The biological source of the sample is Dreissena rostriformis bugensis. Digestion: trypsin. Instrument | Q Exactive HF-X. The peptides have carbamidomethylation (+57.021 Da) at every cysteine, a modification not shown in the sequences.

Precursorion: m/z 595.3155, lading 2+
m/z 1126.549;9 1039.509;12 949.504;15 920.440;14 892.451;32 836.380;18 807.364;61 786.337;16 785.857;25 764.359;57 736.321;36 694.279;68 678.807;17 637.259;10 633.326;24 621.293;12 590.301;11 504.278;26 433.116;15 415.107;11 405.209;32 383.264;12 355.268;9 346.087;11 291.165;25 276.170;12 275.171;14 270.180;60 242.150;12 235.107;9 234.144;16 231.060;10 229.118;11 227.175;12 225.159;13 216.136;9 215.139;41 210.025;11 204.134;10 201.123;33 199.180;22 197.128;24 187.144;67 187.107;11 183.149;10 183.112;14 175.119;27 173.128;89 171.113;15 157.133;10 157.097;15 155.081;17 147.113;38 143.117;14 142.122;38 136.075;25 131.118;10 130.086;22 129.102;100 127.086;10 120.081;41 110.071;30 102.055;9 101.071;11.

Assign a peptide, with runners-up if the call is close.
GVLILGSCDAGK - very strong, 99%

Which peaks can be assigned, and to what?
a2+ = 129.102 | y1-NH3+ = 130.086 | y1+ = 147.113 | b2+ = 157.097 | y2-NH3+ = 187.107 | y2+ = 204.134 | b3+ = 270.180 | y3+ = 275.171 | a4+ = 355.268 | b4+ = 383.264 | y6+ = 637.259 | y7+ = 694.279 | y8+ = 807.364 | y9+ = 920.440

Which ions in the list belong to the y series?
y1, y2, y3, y6, y7, y8 and y9.

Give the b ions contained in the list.
b2, b3 and b4.

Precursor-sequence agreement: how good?
The theoretical m/z is 595.3159, which gives an error of -0.7 ppm.